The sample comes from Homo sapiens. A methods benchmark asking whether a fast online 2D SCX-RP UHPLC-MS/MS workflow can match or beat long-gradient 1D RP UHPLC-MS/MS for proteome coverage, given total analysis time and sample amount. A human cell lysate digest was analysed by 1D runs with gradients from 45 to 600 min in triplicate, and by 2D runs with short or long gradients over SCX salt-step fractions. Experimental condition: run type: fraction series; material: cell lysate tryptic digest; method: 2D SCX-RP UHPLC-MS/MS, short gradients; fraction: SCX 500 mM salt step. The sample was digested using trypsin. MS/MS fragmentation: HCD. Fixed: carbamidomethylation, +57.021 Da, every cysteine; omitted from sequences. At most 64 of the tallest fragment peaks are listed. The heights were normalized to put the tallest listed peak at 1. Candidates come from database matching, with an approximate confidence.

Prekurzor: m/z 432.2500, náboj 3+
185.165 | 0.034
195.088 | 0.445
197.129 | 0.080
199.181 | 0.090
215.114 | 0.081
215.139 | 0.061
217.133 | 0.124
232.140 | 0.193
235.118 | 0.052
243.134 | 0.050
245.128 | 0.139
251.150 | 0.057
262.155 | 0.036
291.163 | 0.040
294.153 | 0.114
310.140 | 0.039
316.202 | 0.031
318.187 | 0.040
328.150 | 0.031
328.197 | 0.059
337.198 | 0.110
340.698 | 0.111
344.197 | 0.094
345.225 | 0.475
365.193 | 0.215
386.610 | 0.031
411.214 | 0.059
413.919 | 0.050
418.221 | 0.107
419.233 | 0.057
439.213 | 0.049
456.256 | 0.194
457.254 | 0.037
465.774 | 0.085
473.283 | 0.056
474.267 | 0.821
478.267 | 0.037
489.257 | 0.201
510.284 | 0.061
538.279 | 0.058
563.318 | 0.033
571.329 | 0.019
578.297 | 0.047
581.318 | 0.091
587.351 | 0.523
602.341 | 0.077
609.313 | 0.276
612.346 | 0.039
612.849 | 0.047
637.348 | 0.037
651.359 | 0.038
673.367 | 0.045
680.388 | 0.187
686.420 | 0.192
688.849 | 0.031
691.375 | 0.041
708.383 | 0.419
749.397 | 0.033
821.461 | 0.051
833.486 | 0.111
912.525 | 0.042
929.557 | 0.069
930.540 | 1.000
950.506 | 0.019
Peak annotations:
y2	232.140
y3	345.225
y4	474.267
y5	587.351
y6	686.420
y7	833.486
y8	930.540
y8^2	465.774
y11^2	612.346
b4	365.193
b6	609.313
b7	708.383
b8	821.461
b9	950.506
y2-NH3	215.114
y3-NH3	328.197
y4-H2O	456.256
a4	337.198
a6	581.318
a7	680.388
int GH	195.088
int IQ(deam)-CO	215.139
int PF-CO	217.133
int HP	235.118
int IQ(deam)	243.134
int PF	245.128
int VGH	294.153
int PFV	344.197
y11^2 13C	612.849
Ranking:
- AVGHPFVIQ(deam)LGR (prob. 99%)
Calculated monoisotopic mass: 1293.7194 Da
Precursor mass error: +6.8 ppm
Order not fixed by the main ion series: V2-H4, G11-R12